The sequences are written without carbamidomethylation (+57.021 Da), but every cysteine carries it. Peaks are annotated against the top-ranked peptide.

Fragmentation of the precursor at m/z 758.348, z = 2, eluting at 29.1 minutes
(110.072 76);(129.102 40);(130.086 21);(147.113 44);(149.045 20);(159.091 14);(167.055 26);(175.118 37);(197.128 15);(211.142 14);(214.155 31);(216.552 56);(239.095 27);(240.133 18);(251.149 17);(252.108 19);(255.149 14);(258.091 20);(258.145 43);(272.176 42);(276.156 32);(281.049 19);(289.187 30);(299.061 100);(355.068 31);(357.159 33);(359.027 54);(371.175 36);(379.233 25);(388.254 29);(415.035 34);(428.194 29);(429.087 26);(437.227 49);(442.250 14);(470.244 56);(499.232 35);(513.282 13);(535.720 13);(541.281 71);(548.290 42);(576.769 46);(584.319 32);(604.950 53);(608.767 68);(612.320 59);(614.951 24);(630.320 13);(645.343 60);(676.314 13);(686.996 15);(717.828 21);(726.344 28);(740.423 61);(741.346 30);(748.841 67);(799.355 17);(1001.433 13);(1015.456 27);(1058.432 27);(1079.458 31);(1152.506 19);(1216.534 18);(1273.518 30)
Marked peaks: 147.113 = y_1, 276.156 = y_2, 1079.458 = y_9, 1216.534 = y_10, 608.767 = y_10²⁺, 437.227 = b_3, 535.720 = b_8²⁺, 129.102 = y_1-H2O, 130.086 = y_1-NH3, 258.145 = y_2-H2O, 576.769 = y_10-CH4SO²⁺, 272.176 = a_2, 726.344 = precursor-CH4SO²⁺, 110.072 = imm(H), 159.091 = imm(W)
Best match: WLHNEDQM[+15.9949]AVEK, probability 90%
Modifications: oxidation on M8
Elemental formula: C65H98N18O22S
Theoretical neutral mass: 1514.6824 Da
Explained intensity: 26%
Protein match: Transaldolase (Taldo1, Q93092)
Protein's organism: Mus musculus
Stretches of unproven order: W1-L2, N4-M8, A9-V10

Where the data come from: Material from Mus musculus was analysed. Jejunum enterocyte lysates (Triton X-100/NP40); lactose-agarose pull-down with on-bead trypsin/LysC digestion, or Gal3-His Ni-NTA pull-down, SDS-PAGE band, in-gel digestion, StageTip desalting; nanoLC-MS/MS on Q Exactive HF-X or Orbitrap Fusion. Proteolysis: trypsin. Fragmentation used: HCD.